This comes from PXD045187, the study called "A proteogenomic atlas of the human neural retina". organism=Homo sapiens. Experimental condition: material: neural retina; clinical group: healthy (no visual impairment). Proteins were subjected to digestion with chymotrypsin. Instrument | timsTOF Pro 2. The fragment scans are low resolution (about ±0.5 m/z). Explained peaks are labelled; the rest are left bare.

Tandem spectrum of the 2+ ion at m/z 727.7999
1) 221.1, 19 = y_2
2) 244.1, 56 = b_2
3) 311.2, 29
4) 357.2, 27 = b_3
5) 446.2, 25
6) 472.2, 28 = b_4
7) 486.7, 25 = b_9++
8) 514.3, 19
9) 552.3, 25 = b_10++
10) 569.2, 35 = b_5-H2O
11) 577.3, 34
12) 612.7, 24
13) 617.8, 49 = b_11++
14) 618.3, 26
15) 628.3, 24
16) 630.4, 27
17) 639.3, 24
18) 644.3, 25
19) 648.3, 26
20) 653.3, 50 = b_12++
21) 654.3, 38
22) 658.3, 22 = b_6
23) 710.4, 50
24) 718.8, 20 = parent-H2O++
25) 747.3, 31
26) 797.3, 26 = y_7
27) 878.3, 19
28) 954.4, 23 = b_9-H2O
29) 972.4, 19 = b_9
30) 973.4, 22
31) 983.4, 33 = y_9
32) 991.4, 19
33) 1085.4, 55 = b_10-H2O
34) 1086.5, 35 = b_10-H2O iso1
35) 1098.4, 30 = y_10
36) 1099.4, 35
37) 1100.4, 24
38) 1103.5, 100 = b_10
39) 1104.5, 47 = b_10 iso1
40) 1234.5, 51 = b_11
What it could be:
* ENIDDAKDAMMAM (near certain)
Monoisotopic mass: 1453.5887 Da; Precursor mass error: -2.4 ppm; Backbone bonds with an ion: 8 of 12; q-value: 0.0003; Organism: Homo sapiens; Neutral mass: 1453.585 Da; Specificity: one end was not made by the enzyme; Order taken from the database: E1-N2, D5-A6, K7-A9